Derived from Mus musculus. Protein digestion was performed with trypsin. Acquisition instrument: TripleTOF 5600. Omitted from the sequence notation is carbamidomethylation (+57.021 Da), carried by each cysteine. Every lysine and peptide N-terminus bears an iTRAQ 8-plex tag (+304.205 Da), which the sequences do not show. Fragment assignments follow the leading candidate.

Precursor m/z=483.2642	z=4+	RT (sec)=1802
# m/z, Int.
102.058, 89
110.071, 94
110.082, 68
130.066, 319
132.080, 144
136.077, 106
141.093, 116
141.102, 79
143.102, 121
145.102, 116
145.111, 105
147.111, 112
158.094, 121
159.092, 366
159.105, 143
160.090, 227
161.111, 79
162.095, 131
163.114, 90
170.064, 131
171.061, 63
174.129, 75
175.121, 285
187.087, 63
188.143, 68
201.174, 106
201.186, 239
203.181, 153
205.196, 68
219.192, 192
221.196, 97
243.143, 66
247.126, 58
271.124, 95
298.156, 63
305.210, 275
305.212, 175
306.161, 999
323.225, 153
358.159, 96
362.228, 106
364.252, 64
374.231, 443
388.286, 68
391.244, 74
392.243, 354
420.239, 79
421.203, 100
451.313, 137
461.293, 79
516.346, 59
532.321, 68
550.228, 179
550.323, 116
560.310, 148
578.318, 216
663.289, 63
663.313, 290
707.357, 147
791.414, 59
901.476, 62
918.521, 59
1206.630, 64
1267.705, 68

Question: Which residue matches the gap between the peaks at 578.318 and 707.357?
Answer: The separation is 129.039, consistent with glutamate (E) at residue mass 129.043.

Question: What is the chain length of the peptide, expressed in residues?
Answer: Residue count: 10.

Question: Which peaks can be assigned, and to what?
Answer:
175.121	y1
306.161	y2
550.228	y4
663.313	y5
392.243	b1
578.318	b2
707.357	b3
1267.705	b5
158.094	y1-NH3
1206.630	y7-NH3
560.310	b2-H2O
364.252	a1
550.323	a2
358.159	int LED
159.092	imm(W)
305.212	tag ion

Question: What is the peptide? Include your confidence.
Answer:
1) SWEQKLEDMR (prob. 99%)

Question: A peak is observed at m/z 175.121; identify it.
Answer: The m/z 175.121 peak is y1, meaning the last residue (R), charge 1+.

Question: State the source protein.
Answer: Hsp90 co-chaperone Cdc37 (Cdc37, Q61081), residues 98 to 107.

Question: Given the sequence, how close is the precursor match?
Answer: Computed m/z 483.2633, giving +1.9 ppm error.

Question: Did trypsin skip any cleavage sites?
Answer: Missed cleavage count: 1; located after K5.